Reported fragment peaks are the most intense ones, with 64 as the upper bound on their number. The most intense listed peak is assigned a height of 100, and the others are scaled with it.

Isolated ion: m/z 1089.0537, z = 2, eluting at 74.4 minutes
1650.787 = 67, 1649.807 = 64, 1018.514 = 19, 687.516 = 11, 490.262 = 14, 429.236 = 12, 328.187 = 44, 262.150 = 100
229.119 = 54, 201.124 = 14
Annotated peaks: 262.150 -> y2, 490.262 -> y4, 1018.514 -> y10, 1649.807 -> y15, 229.119 -> b2, 328.187 -> b3, 201.124 -> a2, 429.236 -> internal EVVT
Interpretation: VEVVTPEEYLGSVIGDLN[Deamidated]SR (confidence 0.90)
Mods: deamidation on N18
Formula: C95H153N23O35
Explained intensity: 80%
Organism: Caulobacter vibrioides
Order not shown by the fragments: V1-E2, V4-T5, P6-L10, G11-D16, L17-N18, S19-R20

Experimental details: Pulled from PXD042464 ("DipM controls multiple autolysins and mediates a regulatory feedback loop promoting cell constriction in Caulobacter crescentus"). Source organism: Caulobacter vibrioides. Sample conditions: strain: NA1000 derivative; material: cells; extract: anti-FLAG co-immunoprecipitation after formaldehyde crosslinking. Protein digestion was performed with trypsin. MS2 spectra: HCD, acquired on Q Exactive Plus.